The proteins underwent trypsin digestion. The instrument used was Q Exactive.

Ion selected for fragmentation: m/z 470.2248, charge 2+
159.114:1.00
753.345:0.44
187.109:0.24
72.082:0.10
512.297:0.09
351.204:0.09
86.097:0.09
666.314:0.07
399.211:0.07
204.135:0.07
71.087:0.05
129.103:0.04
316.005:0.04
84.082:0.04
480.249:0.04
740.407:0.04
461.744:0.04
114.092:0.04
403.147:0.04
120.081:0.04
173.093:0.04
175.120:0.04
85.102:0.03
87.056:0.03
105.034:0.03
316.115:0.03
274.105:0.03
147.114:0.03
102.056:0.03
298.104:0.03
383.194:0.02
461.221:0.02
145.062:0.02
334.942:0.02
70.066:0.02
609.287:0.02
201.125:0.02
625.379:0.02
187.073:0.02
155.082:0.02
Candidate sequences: {"SVSGEEFGK": 0.99}
Elemental formula: C40H62N10O16 | Monoisotopic mass: 938.4345 Da | Precursor mass error: +0.6 ppm | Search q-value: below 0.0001 | Observed mass: 938.435 Da | Stretches of unproven order: S1-V2
Identified fragments: Imm-V 72.082, Imm-K-NH3 84.082, Imm-E 102.056, Imm-F 120.081, y1-H2O 129.103, internal-SG 145.062, y1 147.114, a2 159.114, internal-GE 187.073, b2 187.109, y2 204.135, internal-SGE 274.105, y3 351.204, internal-SGEE 403.147, p-H2O++ 461.221, y4 480.249, y5 609.287, y6 666.314, y7 753.345
Probably co-isolated: EADIISHR (2+), giving y1 175.120, b3 316.115, y3 399.211, y4 512.297, y5 625.379, y6 740.407